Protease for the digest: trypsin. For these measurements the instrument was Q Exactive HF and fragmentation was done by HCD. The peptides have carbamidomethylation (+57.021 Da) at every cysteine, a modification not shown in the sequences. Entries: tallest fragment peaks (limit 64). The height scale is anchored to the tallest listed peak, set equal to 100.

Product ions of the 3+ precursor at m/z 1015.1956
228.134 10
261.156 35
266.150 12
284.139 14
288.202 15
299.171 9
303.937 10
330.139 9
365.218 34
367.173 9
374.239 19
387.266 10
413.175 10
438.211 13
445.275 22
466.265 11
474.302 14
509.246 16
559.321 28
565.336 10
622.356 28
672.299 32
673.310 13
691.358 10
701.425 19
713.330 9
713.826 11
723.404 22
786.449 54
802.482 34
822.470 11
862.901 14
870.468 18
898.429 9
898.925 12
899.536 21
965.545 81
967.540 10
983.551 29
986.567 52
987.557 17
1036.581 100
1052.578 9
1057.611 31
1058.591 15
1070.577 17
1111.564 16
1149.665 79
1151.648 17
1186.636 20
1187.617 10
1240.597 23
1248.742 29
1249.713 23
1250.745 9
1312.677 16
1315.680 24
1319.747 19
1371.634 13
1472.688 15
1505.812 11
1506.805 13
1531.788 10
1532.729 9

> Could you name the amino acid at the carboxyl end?
Arginine, symbol R.

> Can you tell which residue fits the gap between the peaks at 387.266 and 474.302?
Spacing 87.036 -> serine (S), residue mass 87.032.

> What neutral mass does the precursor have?
3042.565 Da, which is the difference m/z − 1.00728 multiplied by 3.

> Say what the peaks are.
288.202 → y2 +LR
387.266 → y3 +V
474.302 → y4 +S
701.425 → y6 +NL
802.482 → y7 +T
965.545 → y8 +Y
1036.581 → y9 +A
1149.665 → y10 +L
1248.742 → y11 +V
1319.747 → y12 +A
1505.812 → y14 +DA
1186.636 → y22(2+)
367.173 → b4
438.211 → b5 +A
509.246 → b6 +A
672.299 → b7 +Y
1240.597 → b12
713.330 → b14(2+) +NA
862.901 → b17(2+) +LDA
898.429 → b18(2+) +A
228.134 → NL internal
284.139 → PW internal
299.171 → NAL internal
713.826 → b14(2+) M+1
898.925 → b18(2+) M+1
1506.805 → y14 M+1

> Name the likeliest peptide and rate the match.
#1 ASHAAAYPWEGVNALDAAVLAYTNLSVLR - almost certain

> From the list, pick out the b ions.
b4, b5, b6, b7, b12, b14, b17 and b18.

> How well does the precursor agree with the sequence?
Theoretical m/z 1015.1927; mass error +2.8 ppm.

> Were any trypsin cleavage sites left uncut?
Count: 0.

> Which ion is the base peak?
You are looking at y9 at m/z 1036.581, which corresponds to the last 9 residues (AYTNLSVLR), charge 1+.